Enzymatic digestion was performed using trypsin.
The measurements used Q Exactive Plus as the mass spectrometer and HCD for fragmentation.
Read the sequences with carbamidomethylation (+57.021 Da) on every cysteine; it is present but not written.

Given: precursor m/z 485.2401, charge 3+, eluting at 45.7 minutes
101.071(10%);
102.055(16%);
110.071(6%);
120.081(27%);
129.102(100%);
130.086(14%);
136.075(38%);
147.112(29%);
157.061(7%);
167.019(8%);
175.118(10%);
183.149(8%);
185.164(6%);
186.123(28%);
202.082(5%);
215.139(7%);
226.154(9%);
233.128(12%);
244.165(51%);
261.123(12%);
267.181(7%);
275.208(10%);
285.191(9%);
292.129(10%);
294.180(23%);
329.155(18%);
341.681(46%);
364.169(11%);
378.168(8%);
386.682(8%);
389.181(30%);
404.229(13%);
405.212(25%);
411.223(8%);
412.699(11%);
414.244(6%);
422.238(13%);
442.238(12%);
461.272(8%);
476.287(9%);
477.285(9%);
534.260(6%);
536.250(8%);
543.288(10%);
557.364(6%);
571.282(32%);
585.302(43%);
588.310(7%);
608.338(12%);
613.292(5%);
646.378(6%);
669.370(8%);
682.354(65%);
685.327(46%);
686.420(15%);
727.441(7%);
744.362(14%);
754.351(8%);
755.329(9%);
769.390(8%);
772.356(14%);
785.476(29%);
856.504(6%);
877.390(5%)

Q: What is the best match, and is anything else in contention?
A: GDRIENSPYQFK (0.99)

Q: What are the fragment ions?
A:
- 101.07: imm. Q
- 102.06: imm. E
- 120.08: imm. F
- 129.10: y1-H2O
- 130.09: y1-NH3
- 136.08: imm. Y
- 147.11: y1
- 202.08: internal NS
- 233.13: internal PY-CO
- 261.12: internal PY
- 292.13: internal YQ
- 294.18: y2
- 329.16: b3
- 341.68: y5(2+)
- 378.17: b7-NH3(2+)
- 386.68: b7(2+)
- 389.18: internal PYQ
- 404.23: y3-H2O
- 405.21: y3-NH3
- 414.24: a4
- 422.24: y3
- 442.24: b4
- 536.25: internal PYQF
- 543.29: a5
- 571.28: b5
- 585.30: y4
- 682.35: y5
- 685.33: b6
- 744.36: a7
- 754.35: b7-H2O
- 755.33: b7-NH3
- 769.39: y6
- 772.36: b7

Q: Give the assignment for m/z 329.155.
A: The ion at m/z 329.155 is b3, corresponding to the first 3 residues (GDR), charge 1+.

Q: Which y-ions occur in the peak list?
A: y1, y2, y3, y4, y5 and y6.

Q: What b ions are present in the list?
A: b3, b4, b5, b6 and b7.

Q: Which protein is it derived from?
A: Transmembrane 9 superfamily member (Mp_4g15200, A0AAF6BA44), residues 91 to 102.